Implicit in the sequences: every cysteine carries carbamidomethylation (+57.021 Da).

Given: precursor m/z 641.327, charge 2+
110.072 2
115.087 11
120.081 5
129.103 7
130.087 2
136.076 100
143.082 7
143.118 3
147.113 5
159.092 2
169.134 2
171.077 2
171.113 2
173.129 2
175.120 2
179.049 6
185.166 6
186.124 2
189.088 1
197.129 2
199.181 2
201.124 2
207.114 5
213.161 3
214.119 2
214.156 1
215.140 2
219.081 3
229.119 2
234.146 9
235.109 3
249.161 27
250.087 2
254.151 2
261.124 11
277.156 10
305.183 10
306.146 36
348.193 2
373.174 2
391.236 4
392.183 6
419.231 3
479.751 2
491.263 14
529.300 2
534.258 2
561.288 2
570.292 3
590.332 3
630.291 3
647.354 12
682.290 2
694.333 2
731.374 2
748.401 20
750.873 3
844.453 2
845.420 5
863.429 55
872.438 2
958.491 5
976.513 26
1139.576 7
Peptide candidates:
  AAYLDTGVWASK (confidence 0.99)
Modified residues: none; Chemical formula: C59H88N14O18; Bond coverage: 10 of 11; Precursor neutral mass: 1280.639 Da; Residues the ladder does not order: none
Annotated peaks:
110.072 2 n/a
115.087 11 a2
120.081 5 n/a
129.103 7 y1-H2O
130.087 2 y1-NH3
136.076 100 imm(Y)
143.082 7 b2
143.118 3 n/a
147.113 5 y1
159.092 2 imm(W)
169.134 2 n/a
171.077 2 n/a
171.113 2 n/a
173.129 2 n/a
175.120 2 n/a
179.049 6 n/a
185.166 6 n/a
186.124 2 n/a
189.088 1 n/a
197.129 2 n/a
199.181 2 n/a
201.124 2 int(LD-CO)
207.114 5 int(AY-CO)
213.161 3 n/a
214.119 2 n/a
214.156 1 n/a
215.140 2 n/a
219.081 3 n/a
229.119 2 int(LD)
234.146 9 y2
235.109 3 int(AY)
249.161 27 int(YL-CO)
250.087 2 n/a
254.151 2 n/a
261.124 11 n/a
277.156 10 int(YL)
305.183 10 y3
306.146 36 b3
348.193 2 int(AYL)
373.174 2 int(DTGV)
391.236 4 a4
392.183 6 int(YLD)
419.231 3 b4
479.751 2 y9-H2O++
491.263 14 y4
529.300 2 n/a
534.258 2 b5
561.288 2 y10-H2O++
570.292 3 y10++
590.332 3 y5
630.291 3 n/a
647.354 12 y6
682.290 2 n/a
694.333 2 n/a
731.374 2 y7-NH3
748.401 20 y7
750.873 3 n/a
844.453 2 n/a
845.420 5 y8-H2O
863.429 55 y8
872.438 2 n/a
958.491 5 n/a
976.513 26 y9
1139.576 7 y10

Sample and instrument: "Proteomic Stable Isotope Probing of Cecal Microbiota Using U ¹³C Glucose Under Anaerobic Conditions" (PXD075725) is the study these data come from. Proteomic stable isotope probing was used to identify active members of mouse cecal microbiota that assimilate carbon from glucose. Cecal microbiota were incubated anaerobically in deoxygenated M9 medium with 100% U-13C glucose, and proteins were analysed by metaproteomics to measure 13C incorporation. Conditions of this sample: organism: mouse cecal microbiota; treatment: 100% U-13C glucose labelling; medium: deoxygenated M9 medium with 0.3 g/L sodium thioglycolate; setting: anaerobic incubation. Digestion protease: trypsin. Fragmentation by HCD; spectra measured on Orbitrap Fusion Lumos.